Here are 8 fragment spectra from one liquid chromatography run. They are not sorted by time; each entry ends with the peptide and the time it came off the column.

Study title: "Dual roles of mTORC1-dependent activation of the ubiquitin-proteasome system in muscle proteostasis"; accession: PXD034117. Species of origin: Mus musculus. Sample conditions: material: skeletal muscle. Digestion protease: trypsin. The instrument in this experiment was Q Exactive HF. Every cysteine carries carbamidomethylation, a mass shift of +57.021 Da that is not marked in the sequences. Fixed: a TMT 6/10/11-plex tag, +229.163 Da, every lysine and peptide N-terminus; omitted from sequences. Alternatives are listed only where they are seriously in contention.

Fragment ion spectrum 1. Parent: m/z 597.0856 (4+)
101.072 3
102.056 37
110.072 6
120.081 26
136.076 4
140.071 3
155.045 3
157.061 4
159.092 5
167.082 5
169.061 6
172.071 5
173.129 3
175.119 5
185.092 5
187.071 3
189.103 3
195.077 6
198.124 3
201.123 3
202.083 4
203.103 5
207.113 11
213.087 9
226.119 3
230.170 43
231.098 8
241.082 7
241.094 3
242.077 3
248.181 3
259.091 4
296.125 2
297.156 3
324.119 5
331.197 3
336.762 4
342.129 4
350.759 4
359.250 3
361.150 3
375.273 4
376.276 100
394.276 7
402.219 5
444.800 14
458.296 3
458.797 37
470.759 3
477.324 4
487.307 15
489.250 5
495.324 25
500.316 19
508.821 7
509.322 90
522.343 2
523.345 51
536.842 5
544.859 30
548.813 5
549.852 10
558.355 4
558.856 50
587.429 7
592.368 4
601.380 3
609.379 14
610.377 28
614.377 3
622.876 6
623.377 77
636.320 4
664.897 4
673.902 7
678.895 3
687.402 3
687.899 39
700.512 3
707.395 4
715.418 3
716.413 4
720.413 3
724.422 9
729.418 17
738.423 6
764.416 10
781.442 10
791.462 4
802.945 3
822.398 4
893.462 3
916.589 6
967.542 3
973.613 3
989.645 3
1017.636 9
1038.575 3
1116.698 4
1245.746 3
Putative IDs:
1. KLSETVEETEGNSFK, probability 99%
Annotated peaks:
ion	m/z
y1	376.28
b5 2+	509.32
b7 2+	623.38
y2	523.35
b6 2+	558.86
intact tag	230.17
b8 2+	687.90
b4 2+	458.80
immonium E	102.06
y3	610.38
immonium F	120.08
b5-H2O 2+	500.32
b9-H2O 2+	729.42
y5-NH3	764.42
y5	781.44
b6-H2O 2+	549.85
y4	724.42
int(ET-H2O)	213.09
b5	1017.64
int(ET)	231.10
int(EE-H2O)	241.08
b3 2+	394.28
b1	587.43
b9 2+	738.42
b4	916.59
int(EG-H2O)	169.06
int(GN)	172.07
int(ET-CO)	203.10
y4-NH3	707.40
b6	1116.70
b2 2+	350.76
int(NS)	202.08
int(EE)	259.09
y3-H2O	592.37
b7-H2O 2+	614.38
int(EG)	187.07
y6-NH3	893.46
int(LS)	201.12
b7	1245.75
a5	989.65
b10 2+	802.95
b8-H2O 2+	678.90
y1-NH3	359.25
b2	700.51
int(LS-CO)	173.13
Eluted at 49.4 min

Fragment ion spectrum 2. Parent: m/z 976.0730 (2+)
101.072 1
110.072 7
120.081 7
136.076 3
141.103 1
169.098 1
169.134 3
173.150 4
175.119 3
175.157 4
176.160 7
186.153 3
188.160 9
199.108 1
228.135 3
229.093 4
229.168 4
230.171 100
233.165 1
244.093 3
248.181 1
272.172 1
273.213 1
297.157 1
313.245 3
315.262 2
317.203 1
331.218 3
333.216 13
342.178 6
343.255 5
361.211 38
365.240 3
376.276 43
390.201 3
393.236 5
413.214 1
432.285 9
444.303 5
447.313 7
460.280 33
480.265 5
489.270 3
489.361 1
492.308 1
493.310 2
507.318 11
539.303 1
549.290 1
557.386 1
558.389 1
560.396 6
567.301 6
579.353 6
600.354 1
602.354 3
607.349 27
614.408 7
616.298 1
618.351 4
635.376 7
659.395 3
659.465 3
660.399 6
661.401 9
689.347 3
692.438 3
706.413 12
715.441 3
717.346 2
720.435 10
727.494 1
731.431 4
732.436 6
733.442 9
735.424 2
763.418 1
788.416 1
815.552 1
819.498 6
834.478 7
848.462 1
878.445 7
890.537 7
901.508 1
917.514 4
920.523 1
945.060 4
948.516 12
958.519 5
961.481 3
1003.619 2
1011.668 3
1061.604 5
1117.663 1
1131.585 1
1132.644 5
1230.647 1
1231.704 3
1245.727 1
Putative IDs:
1. MVFINNIALAQMK, probability 99%
Annotated peaks:
ion	m/z
intact tag	230.17
y1	376.28
b1	361.21
b2	460.28
b3	607.35
a1	333.22
b6	948.52
y4	706.41
y2	507.32
b4	720.44
a2	432.29
y3	635.38
y6	890.54
b5	834.48
immonium F	120.08
a3	579.35
int(INN)	342.18
y5	819.50
b8	1132.64
b7	1061.60
y3-NH3	618.35
int(NN)	229.09
int(IN)	228.14
a4	692.44
y9	1231.70
y7	1003.62
b9	1245.73
immonium Q	101.07
a6	920.52
y8	1117.66
int(NNIA)	413.21
Eluted at 87.9 min

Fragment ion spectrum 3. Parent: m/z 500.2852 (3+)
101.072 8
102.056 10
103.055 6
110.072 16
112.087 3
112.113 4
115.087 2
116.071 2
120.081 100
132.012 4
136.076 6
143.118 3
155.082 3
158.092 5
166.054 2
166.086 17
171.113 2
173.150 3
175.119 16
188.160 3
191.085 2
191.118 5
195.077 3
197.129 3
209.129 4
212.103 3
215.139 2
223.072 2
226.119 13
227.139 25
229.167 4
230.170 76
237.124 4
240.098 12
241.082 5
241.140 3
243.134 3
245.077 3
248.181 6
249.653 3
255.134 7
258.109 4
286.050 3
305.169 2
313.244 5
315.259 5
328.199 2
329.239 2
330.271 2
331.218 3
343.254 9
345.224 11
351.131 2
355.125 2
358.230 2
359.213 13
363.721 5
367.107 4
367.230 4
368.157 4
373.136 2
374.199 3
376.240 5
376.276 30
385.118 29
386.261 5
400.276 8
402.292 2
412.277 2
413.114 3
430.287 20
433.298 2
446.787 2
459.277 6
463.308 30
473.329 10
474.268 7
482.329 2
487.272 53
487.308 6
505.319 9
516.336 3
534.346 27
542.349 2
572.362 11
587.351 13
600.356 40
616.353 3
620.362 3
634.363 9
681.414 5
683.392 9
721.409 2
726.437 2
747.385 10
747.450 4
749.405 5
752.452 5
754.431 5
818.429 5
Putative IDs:
1. EQIM[Oxidation]AFASK, probability 99%
Annotated peaks:
ion	m/z
immonium F	120.08
intact tag	230.17
b2	487.27
b3	600.36
y1	376.28
y2	463.31
y3	534.35
b1	359.21
a3	572.36
immonium E	102.06
b4	747.39
b4-CH4SO	683.39
immonium Q	101.07
a2	459.28
y4	681.41
b5-CH4SO	754.43
b5	818.43
y5	752.45
y3-H2O	516.34
a1	331.22
Eluted at 48.7 min

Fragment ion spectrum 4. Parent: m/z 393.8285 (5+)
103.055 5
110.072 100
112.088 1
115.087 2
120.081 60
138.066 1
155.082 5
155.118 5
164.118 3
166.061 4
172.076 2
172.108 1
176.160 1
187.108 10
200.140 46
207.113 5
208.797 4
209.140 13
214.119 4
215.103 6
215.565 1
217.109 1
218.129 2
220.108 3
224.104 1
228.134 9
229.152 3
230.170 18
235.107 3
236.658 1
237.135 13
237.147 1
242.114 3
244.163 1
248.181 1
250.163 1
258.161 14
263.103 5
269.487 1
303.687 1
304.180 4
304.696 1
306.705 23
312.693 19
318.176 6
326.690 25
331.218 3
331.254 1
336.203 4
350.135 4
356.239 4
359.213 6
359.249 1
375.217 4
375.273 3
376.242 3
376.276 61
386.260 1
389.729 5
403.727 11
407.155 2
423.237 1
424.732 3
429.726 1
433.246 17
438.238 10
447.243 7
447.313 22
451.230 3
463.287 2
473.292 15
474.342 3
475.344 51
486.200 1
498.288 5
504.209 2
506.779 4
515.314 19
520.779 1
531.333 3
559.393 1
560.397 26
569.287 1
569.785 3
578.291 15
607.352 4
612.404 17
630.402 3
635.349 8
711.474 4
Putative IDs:
1. ERHPGSFDVVHVK, probability 99%
Annotated peaks:
ion	m/z
immonium H	110.07
y1	376.28
immonium F	120.08
y2	475.34
b3 2+	326.69
y3 2+	306.71
b2	515.31
intact tag	230.17
y3	612.40
b8 2+	578.29
b2 2+	258.16
int(VH)	237.14
int(VH-CO)	209.14
b5 2+	403.73
int(DV-CO)	187.11
b6-H2O 2+	438.24
b3-NH3	635.35
b6 2+	447.24
int(DV)	215.10
b1	359.21
b3-NH3 2+	318.18
int(SF-CO)	207.11
b2-NH3	498.29
int(PG)	155.08
int(FD)	263.10
y4	711.47
y4 2+	356.24
int(SFD)	350.14
b4 2+	375.22
int(VVH)	336.20
int(PGS)	242.11
int(DVVH)	451.23
int(SF)	235.11
a1	331.22
b3 3+	218.13
int(GSFD)	407.16
int(PGSFD)	504.21
y6 2+	463.29
int(PGS-H2O)	224.10
b8-H2O 2+	569.29
b5 3+	269.49
immonium R-NH3	112.09
b7 2+	520.78
y1-NH3	359.25
Eluted at 31.4 min

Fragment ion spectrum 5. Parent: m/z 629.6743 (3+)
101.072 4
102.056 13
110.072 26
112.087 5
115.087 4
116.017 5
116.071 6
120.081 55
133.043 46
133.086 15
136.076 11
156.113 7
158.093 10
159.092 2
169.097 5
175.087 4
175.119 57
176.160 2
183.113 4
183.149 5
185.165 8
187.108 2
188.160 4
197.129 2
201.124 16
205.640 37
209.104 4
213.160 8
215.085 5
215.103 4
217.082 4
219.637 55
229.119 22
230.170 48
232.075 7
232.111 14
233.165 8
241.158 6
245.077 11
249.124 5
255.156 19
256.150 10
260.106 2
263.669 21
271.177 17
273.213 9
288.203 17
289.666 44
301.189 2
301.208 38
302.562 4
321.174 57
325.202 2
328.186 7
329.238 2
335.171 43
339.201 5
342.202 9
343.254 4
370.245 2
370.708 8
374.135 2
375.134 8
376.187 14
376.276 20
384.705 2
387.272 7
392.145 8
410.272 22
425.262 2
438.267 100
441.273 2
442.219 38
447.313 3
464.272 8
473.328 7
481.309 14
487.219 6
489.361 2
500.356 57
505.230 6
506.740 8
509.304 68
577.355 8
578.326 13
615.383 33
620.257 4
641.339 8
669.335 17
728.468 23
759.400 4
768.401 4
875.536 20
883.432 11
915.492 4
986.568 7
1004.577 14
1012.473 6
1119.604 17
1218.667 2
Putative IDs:
1. AHACVDEFLDLVLR, probability 99%
Annotated peaks:
ion	m/z
b2	438.27
b3	509.30
y4	500.36
y1	175.12
immonium F	120.08
b2 2+	219.64
intact tag	230.17
immonium C(cam)	133.04
b4 2+	335.17
b1	301.21
b6 2+	442.22
y5	615.38
immonium H	110.07
y6	728.47
a2	410.27
int(LD)	229.12
y7	875.54
b3 2+	255.16
y2-NH3	271.18
y2	288.20
b4	669.34
y9	1119.60
int(LD-CO)	201.12
int(FLD)	376.19
int(CV-CO)	232.11
a3	481.31
y8	1004.58
immonium E	102.06
b6	883.43
int(DE)	245.08
y1-NH3	158.09
a1	273.21
int(LDL)	342.20
int(LV)	213.16
a4	641.34
int(CVD)	375.13
int(LV-CO)	185.17
b7 2+	506.74
int(DEF)	392.15
y3	387.27
int(DLV)	328.19
int(AC)	232.08
y8-H2O	986.57
b7	1012.47
int(DEFL)	505.23
immonium R-NH3	112.09
int(VD)	215.10
int(DE-CO)	217.08
b5	768.40
int(HA)	209.10
y3-NH3	370.25
int(LDLV)	441.27
y10	1218.67
int(DEF-H2O)	374.14
b5 2+	384.71
int(CV)	260.11
int(VD-CO)	187.11
Eluted at 88.1 min

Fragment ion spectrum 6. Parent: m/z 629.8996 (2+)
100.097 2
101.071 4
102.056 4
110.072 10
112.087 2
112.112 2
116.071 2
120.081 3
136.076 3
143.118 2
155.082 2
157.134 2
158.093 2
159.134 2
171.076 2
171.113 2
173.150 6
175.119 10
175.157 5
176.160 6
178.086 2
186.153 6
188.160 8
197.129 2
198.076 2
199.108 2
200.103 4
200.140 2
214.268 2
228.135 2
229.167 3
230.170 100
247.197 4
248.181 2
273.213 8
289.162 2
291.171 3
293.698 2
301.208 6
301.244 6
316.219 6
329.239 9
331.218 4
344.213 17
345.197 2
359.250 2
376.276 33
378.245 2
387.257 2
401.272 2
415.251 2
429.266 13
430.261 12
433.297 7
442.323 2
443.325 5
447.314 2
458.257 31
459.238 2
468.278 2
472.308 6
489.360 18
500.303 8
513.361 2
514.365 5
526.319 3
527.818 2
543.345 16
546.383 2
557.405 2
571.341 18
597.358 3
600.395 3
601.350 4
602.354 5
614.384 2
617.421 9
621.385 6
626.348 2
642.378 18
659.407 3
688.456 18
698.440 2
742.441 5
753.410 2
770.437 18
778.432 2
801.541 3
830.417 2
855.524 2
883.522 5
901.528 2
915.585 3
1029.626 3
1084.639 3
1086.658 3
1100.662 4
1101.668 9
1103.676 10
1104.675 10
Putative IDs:
1. NNIAQLK, probability 99%
Annotated peaks:
ion	m/z
intact tag	230.17
y1	376.28
b2	458.26
b5	770.44
b4	642.38
b3	571.34
y2	489.36
y4	688.46
b1	344.21
a3	543.35
a2	430.26
y3	617.42
parent-NH3 2+	621.39
a1	316.22
a5	742.44
b6	883.52
immonium Q	101.07
y5	801.54
y6	915.59
y3-NH3	600.40
b5-NH3	753.41
y5 2+	401.27
a4	614.38
a6	855.52
y1-NH3	359.25
Eluted at 41.7 min

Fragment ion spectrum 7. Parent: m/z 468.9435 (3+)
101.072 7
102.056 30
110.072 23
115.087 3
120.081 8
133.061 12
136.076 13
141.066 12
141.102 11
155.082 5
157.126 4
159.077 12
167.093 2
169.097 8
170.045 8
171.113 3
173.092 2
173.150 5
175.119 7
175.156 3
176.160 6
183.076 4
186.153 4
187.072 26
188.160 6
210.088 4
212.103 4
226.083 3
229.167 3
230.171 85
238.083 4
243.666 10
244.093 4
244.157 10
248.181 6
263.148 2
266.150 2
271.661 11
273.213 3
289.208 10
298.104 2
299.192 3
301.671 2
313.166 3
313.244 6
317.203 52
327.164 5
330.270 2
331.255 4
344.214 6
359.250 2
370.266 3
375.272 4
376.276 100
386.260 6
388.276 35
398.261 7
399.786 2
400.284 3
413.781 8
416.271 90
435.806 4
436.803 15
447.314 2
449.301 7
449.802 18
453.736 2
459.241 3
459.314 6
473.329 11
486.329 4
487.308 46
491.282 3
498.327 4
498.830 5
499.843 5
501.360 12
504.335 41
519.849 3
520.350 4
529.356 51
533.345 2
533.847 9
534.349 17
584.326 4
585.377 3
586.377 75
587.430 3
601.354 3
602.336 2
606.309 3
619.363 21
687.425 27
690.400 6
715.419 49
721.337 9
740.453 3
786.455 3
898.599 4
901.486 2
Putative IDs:
1. SVLGEADQK, probability 99%
Annotated peaks:
ion	m/z
y1	376.28
b2	416.27
intact tag	230.17
b4	586.38
b1	317.20
b3	529.36
b5	715.42
y2-NH3	487.31
y2	504.34
a2	388.28
immonium E	102.06
a5	687.43
int(GE)	187.07
y3	619.36
a3	501.36
int(GE-CO)	159.08
y2-NH3 2+	244.16
a1	289.21
b2-H2O	398.26
immonium Q	101.07
y4	690.40
int(DQ)	244.09
y3-H2O	601.35
b6	786.46
int(LG)	171.11
y3-NH3	602.34
y1-NH3	359.25
y3-NH3 2+	301.67
b7	901.49
Eluted at 39.7 min

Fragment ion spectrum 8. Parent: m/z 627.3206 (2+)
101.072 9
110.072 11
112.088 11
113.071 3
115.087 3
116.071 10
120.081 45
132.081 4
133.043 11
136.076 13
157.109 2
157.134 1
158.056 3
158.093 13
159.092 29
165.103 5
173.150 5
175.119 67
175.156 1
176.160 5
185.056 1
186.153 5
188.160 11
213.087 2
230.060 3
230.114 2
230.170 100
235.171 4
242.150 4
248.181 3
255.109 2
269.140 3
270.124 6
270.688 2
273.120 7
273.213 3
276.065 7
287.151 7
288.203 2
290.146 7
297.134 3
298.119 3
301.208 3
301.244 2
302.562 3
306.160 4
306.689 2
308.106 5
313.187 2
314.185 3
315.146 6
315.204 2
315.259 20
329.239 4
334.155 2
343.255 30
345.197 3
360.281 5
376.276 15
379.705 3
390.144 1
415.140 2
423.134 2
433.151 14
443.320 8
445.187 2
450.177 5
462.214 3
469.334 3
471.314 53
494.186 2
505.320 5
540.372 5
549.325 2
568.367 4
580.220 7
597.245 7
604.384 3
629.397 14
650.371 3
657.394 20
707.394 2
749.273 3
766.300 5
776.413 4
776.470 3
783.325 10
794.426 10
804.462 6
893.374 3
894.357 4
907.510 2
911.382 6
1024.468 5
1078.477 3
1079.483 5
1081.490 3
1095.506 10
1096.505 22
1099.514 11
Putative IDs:
1. LQWFCDR, probability 99%
Annotated peaks:
ion	m/z
intact tag	230.17
y1	175.12
b2	471.31
immonium F	120.08
b1	343.26
immonium W	159.09
b3	657.39
a1	315.26
y3-NH3	433.15
a3	629.40
y1-NH3	158.09
immonium R-NH3	112.09
immonium C(cam)	133.04
y5	783.33
immonium Q	101.07
a2	443.32
y4-NH3	580.22
y4	597.25
int(QW-CO)	287.15
int(CD)	276.07
y2-NH3	273.12
y2	290.15
int(QW)	315.15
b4	804.46
y6	911.38
int(FC)	308.11
y3	450.18
y5-NH3	766.30
y6-NH3	894.36
int(WF-CO)	306.16
y6-H2O	893.37
a4	776.47
int(QWF)	462.21
int(WF)	334.16
int(WFC)	494.19
int(FCD)	423.13
y1-H2O	157.11
Eluted at 57.5 min